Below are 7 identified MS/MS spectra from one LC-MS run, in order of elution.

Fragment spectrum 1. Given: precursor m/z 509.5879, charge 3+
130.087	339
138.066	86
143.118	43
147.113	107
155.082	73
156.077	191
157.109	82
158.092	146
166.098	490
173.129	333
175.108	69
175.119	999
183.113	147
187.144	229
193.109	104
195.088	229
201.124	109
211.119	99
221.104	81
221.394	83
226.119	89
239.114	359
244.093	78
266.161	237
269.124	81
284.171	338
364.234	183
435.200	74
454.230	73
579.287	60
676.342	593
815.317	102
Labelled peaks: 175.119 is y1 | 676.342 is y6 | 239.114 is b2 | 158.092 is y1-NH3 | 211.119 is a2 | 226.119 is y3^2 | 157.109 is y1-H2O | 221.104 is b2-H2O | 435.200 is b4-H2O | 579.287 is y5
Leading candidate: HTVDQNRPGAFER
Estimated confidence: high
PTMs: none | Molecular formula: C64H99N23O21 | Bonds covered: 5 of 12 | Protein match: Prolow-density lipoprotein receptor-related protein 1 (LRP1, F6PMY4)

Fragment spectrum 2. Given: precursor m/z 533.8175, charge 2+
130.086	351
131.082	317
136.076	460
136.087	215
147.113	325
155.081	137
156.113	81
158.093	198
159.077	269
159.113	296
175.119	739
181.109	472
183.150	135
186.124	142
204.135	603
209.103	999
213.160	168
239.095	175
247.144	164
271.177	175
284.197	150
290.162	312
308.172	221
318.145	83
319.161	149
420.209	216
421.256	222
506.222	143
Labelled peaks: 209.103 is b2 | 204.135 is y2 | 181.109 is a2 | 130.086 is y1-NH3 | 147.113 is y1 | 290.162 is b3-H2O | 421.256 is b4 | 308.172 is b3 | 420.209 is y4 | 213.160 is internal VI | 284.197 is internal AVI | 319.161 is y3 | 186.124 is y2-H2O
Leading candidate: HAVILLTDGK
Estimated confidence: very high
PTMs: none | Molecular formula: C48H83N13O14 | Bonds covered: 7 of 9 | Protein match: Complement C2 (C2, A0A3Q2IDE0)

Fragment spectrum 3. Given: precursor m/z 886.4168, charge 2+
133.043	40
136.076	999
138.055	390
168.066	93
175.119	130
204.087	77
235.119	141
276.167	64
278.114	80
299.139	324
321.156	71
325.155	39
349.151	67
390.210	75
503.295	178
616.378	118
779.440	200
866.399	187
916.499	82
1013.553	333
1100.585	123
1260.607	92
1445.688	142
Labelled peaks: 136.076 is imm(Y) | 1013.553 is y8 | 299.139 is a2 | 779.440 is y6 | 503.295 is y4 | 1445.688 is y13 | 235.119 is internal PH | 175.119 is y1 | 1100.585 is y9 | 616.378 is y5 | 1260.607 is y10 | 916.499 is y7 | 278.114 is internal YGG | 390.210 is y3 | 349.151 is internal YGGA | 276.167 is y2 | 133.043 is imm(C(cam))
Leading candidate: YYGGAC(+57.02)SPHYILNTR
Estimated confidence: very high
PTMs: carbamidomethylation on C6 | Molecular formula: C79H114N22O23S | Bonds covered: 11 of 14 | Protein match: Complement component C8 beta chain (C8B, A0A3Q2LBD1)

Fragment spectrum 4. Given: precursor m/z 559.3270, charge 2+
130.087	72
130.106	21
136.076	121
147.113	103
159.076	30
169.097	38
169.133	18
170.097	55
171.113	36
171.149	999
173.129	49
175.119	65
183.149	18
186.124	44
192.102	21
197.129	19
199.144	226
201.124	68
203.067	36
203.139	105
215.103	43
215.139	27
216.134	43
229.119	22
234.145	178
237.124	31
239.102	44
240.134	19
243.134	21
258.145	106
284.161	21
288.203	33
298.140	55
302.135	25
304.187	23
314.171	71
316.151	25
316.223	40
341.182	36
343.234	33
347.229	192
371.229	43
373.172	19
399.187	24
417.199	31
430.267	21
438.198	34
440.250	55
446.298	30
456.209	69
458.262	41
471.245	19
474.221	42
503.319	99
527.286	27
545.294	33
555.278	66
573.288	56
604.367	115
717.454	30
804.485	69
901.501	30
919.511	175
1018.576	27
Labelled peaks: 171.149 is a2 | 199.144 is b2 | 347.229 is y3 | 234.145 is y2 | 919.511 is y9 | 604.367 is y6 | 258.145 is internal TGV | 147.113 is y1 | 503.319 is y5 | 130.087 is y1-NH3 | 314.171 is b3 | 804.485 is y8 | 201.124 is internal SL | 298.140 is internal DSL-H2O | 173.129 is internal SL-CO | 371.229 is internal LTGV | 216.134 is y2-H2O | 215.103 is internal VD | 203.067 is internal DS | 417.199 is internal DSLT | 159.076 is internal TG | 717.454 is y7 | 901.501 is y9-H2O | 446.298 is y4 | 1018.576 is y10 | 215.139 is internal LT | 302.135 is internal VDS | 316.151 is internal DSL | 240.134 is internal TGV-H2O | 197.129 is internal LT-H2O
Leading candidate: VVDSLTGVLSK
Estimated confidence: very high
PTMs: none | Molecular formula: C49H88N12O17 | Bonds covered: 10 of 10

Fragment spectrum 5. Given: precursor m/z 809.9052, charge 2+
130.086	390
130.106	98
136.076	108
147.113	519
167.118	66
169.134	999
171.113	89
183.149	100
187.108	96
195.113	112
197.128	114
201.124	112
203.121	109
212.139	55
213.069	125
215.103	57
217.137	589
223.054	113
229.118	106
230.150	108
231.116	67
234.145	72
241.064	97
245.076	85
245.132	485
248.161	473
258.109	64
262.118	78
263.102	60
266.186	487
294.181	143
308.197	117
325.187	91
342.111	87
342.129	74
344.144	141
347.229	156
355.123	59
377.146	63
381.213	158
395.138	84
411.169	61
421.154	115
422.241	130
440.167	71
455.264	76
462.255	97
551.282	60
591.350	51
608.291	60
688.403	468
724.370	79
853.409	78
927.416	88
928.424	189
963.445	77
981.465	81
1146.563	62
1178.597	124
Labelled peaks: 217.137 is a2 | 147.113 is y1 | 245.132 is b2 | 688.403 is y6 | 130.086 is y1-NH3 | 381.213 is y3 | 344.144 is internal VED | 308.197 is internal PPI | 455.264 is internal PPIF | 342.129 is internal DEP | 234.145 is y2 | 1146.563 is y10 | 591.350 is y5
Leading candidate: IMVEDVDEPPIFSK
Estimated confidence: very high
PTMs: none | Molecular formula: C73H115N15O24S | Bonds covered: 7 of 13 | Protein match: Cadherin-6 (CDH6, F6X200)

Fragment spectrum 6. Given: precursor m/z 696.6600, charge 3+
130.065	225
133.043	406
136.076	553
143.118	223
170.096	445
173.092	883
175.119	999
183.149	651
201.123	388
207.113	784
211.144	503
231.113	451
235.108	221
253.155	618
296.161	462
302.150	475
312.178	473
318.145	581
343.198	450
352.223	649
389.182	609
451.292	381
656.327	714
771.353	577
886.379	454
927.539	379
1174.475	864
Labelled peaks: 175.119 is y1 | 1174.475 is y9 | 656.327 is y5 | 771.353 is y6 | 312.178 is y2 | 296.161 is b3 | 886.379 is y7 | 133.043 is imm(C(cam))
Leading candidate: (-17.03)-QALLSFTAVC(+57.02)QDDGTWHR
Estimated confidence: high
PTMs: cyclisation to pyroglutamate on the N-terminus and carbamidomethylation on C10 | Molecular formula: C91H134N26O29S | Bonds covered: 7 of 17 | Protein match: Complement C1r subcomponent (C1R, F6Z5L1)

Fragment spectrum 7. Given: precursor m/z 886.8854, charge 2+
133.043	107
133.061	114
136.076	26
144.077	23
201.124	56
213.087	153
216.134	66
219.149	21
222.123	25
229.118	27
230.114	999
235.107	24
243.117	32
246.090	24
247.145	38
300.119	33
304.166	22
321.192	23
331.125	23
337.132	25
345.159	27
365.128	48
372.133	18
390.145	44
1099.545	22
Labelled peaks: 230.114 is y2 | 213.087 is y2-NH3 | 133.061 is y1 | 133.043 is imm(C(cam)) | 201.124 is a2 | 365.128 is internal FGC(+57.02) | 390.145 is y3 | 247.145 is internal VF | 229.118 is b2 | 345.159 is internal NMV | 235.107 is internal SF | 246.090 is internal NM | 331.125 is internal SEN | 304.166 is internal VFG | 219.149 is internal VF-CO | 372.133 is y3-H2O
Leading candidate: DLGSFSENMVVFGC(+57.02)PN
Estimated confidence: high
PTMs: carbamidomethylation on C14 | Molecular formula: C76H113N19O26S2 | Bonds covered: 4 of 15 | Protein match: Complement C3 (C3, A0A9L0RG95)

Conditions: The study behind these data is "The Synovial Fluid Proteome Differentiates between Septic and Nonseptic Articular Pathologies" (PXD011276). Taxon: Equus caballus. Recorded for this sample: material: synovial fluid; health: osteochondrosis; extract: ProteoMiner low-abundance protein enrichment, on-bead tryptic digest. The peptides result from digestion with trypsin. The data come from Q Exactive.